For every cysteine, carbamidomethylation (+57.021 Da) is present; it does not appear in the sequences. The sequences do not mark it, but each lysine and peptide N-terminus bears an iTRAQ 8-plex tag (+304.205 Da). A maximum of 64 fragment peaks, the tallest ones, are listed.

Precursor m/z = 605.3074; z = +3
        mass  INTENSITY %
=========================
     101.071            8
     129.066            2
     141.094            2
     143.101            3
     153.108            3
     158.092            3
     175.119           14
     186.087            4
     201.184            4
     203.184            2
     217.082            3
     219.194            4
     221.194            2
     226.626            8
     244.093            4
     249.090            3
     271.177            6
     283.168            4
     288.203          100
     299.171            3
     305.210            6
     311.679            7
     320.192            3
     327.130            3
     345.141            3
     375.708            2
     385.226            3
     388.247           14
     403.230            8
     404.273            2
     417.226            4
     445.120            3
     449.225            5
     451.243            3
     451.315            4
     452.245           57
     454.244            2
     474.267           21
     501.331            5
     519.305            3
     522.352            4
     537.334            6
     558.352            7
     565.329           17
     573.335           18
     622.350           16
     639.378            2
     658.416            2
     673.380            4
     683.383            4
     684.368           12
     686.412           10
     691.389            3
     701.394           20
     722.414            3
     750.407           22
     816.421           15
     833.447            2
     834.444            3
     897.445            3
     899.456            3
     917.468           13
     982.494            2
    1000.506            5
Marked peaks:
- 175.119: y1+
- 288.203: y2+
- 403.230: y3+
- 474.267: y4+
- 573.335: y5+
- 701.394: y6+
- 816.421: y7+
- 917.468: y8+
- 452.245: b1+
- 565.329: b2+
- 622.350: b3+
- 750.407: b4+
- 897.445: b5+
- 158.092: y1-NH3+
- 271.177: y2-NH3+
- 683.383: y6-H2O+
- 684.368: y6-NH3+
- 899.456: y8-H2O+
- 1000.506: y9-CH4SO+
- 501.331: b2-CH4SO+
- 558.352: b3-CH4SO+
- 686.412: b4-CH4SO+
- 833.447: b5-CH4SO+
- 537.334: a2+
- 722.414: a4+
- 186.087: GQ internal
- 217.082: TD internal
- 244.093: DQ internal
- 249.090: M(ox)T internal
- 299.171: LGQ internal
- 327.130: TDQ-H2O internal
- 345.141: TDQ internal
- 101.071: immonium Q
- 305.210: tag ion
Call: M(ox)LGQM(ox)TDQVADLR
Match confidence: firm
Chemical formula: C67[13C]7H128N21[15N]O26S2; Theoretical neutral mass: 1812.9017 Da; Explained intensity: 79%; Order not fixed by the main ion series: none

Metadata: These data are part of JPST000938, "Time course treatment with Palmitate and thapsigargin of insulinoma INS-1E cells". In terms of species, the sample is from Rattus rattus. Experimental condition: material: INS-1E insulinoma cells; strain: INS-1E. The enzyme used for digestion was trypsin. MS instrument: LTQ Orbitrap Velos | fragmentation: HCD.